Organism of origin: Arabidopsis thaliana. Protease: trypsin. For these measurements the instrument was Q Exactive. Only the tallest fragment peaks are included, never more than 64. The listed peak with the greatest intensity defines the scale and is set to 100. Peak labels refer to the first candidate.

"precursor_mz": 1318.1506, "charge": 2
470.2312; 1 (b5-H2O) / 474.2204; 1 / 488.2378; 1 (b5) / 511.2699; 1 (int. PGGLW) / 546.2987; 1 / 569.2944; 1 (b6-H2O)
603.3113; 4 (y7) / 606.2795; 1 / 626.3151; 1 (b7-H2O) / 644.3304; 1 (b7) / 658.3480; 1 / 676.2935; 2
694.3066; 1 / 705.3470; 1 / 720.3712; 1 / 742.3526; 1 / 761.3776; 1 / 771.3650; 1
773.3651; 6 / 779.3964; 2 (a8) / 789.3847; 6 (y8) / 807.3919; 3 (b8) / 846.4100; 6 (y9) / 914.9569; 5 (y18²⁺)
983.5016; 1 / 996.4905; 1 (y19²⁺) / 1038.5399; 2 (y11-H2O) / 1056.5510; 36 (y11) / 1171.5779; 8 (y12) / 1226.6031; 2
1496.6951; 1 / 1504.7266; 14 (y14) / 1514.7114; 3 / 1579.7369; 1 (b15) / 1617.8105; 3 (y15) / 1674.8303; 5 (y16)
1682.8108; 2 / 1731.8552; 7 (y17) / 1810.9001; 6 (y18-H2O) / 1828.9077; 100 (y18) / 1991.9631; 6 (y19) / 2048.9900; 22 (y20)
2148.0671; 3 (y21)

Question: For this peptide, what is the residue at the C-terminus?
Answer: K, lysine.

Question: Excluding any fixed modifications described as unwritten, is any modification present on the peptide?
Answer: No modification to report.

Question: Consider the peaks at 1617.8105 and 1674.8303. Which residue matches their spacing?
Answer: The match is glycine (G): gap 57.0198, residue mass 57.0215.

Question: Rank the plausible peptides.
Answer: LTGTDVGYPGGLWFDPLGWGSGSPAK
Estimated probability: 99%
Runners-up: none found

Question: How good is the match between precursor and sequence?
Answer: A theoretical m/z of 1318.1450 puts the error at +4.2 ppm.

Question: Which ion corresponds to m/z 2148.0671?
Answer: m/z 2148.0671 is assigned as y21, that is, the last 21 residues (VGYPGGLWFDPLGWGSGSPAK), charge 1+.

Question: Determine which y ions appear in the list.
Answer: y7, y8, y9, y11, y12, y14, y15, y16, y17, y18, y19, y20 and y21.

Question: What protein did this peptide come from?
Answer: Photosystem I chlorophyll a/b-binding protein 2, chloroplastic (LHCA2, Q9SYW8), residues 176 to 201 (other genes whose proteins hold it: 1).